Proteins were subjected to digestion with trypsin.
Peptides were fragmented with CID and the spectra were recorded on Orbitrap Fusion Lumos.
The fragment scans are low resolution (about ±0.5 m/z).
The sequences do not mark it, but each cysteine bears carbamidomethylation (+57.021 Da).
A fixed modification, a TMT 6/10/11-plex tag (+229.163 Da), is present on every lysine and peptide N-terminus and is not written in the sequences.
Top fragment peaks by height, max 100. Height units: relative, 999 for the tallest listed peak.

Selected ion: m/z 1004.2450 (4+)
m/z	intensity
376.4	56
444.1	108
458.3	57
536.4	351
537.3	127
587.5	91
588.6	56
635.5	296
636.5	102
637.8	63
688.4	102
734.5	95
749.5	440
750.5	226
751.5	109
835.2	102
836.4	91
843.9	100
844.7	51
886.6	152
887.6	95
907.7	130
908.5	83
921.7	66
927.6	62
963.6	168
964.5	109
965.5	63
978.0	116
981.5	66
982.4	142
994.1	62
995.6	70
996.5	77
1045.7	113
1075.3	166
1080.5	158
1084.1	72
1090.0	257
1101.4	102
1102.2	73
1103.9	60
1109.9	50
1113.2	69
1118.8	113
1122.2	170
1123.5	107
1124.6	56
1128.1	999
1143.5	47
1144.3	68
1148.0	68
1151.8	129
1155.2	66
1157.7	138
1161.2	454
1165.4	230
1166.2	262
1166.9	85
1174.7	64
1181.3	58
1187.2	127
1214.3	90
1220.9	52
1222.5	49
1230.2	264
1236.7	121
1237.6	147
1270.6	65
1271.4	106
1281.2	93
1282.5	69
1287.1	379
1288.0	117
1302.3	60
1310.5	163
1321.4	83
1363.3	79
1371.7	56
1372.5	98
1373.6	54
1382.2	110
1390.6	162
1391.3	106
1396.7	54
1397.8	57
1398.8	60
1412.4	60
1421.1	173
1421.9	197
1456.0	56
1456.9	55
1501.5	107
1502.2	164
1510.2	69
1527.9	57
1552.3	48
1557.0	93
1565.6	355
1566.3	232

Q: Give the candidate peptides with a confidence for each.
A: {"VEETFQCICCQELVFRPITTVCQHNVCK": "99%"}

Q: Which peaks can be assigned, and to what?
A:
- y1, 376.4
- b2, 458.3
- y2, 536.4
- y2 13C, 537.3
- b3, 587.5
- y3, 635.5
- y3 13C, 636.5
- b4, 688.4
- y16^3, 734.5
- y4, 749.5
- y4 13C, 750.5
- y5, 886.6
- y5 13C, 887.6
- y13^2, 921.7
- b6, 963.6
- b6 13C, 964.5
- y16^2, 1101.4
- b7, 1123.5
- b7 13C, 1124.6
- b16^2, 1165.4
- y7, 1174.7
- b8, 1236.7
- b9, 1396.7
- b9 13C, 1397.8

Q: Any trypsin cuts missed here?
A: Zero.

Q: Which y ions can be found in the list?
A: y1, y2, y3, y4, y5, y7, y13 and y16.

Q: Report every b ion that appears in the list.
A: b2, b3, b4, b6, b7, b8, b9 and b16.